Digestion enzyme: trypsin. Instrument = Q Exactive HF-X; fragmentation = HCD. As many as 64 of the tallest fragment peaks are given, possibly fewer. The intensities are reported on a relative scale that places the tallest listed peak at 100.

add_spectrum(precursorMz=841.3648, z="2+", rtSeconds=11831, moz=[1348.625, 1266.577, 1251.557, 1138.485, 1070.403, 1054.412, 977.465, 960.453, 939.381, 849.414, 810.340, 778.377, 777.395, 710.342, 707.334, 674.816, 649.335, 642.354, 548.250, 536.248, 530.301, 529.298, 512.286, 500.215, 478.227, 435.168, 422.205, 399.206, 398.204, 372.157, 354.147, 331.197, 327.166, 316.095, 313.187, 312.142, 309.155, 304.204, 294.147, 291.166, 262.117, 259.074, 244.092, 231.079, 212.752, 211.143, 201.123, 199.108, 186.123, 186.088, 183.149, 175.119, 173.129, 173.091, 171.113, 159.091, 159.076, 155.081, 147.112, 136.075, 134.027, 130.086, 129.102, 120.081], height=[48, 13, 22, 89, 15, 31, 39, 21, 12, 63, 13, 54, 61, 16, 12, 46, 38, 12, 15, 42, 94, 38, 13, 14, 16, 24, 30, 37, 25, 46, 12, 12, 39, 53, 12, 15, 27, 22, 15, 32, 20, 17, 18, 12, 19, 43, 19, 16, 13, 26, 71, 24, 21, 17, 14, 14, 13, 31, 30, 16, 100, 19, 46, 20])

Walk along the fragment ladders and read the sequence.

Precursor m/z = 841.3648, charge = 2+, neutral mass = 1680.715 Da.

In the y series, reading runs from the C-terminus and begins at water plus a proton (19.018):
y1 147.112: +128.094 = K
y3 291.166: +144.054 = a mass that would fit G + S
y4 422.205: +131.039 = M
y5 536.248: +114.043 = N
y6 649.335: +113.087 = L/I
y7 778.377: +129.042 = E
y8 849.414: +71.037 = A
y9 977.465: +128.051 = Q
y10 1138.485: +161.020 = C(+58.01)
y11 1251.557: +113.072 = L/I
y12 1348.625: +97.068 = P
Interval from the last y ion to the full peptide (MH+): 333.10 = a mass that would fit M(+15.99) + W

Putting the steps together: [333.10]PLC[Carboxymethyl]QAELNM[144.054]K. This is not a full sequence. Leu and Ile weigh the same, so both are written L.

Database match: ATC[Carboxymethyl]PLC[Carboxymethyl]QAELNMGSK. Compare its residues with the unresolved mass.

- ATC[Carboxymethyl]: calculated 333.099, observed 333.10
- GS: calculated 144.053, observed 144.054
Its calculated mass is 1680.716 Da, and the precursor gives 1680.715.

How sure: 0.99
Peak annotations: y1-H2O = 129.102, y1-NH3 = 130.086, y1 = 147.112, b2-H2O = 155.081, b2 = 173.091, y3 = 291.166, b3-H2O = 316.095, int C[Carboxymethyl]PL = 372.157, y4 = 422.205, int PLC[Carboxymethyl]Q = 500.215, y5 = 536.248, y6 = 649.335, y12++ = 674.816, y7 = 778.377, y8 = 849.414, y9-NH3 = 960.453, y9 = 977.465, y10 = 1138.485, y11 = 1251.557, y12 = 1348.625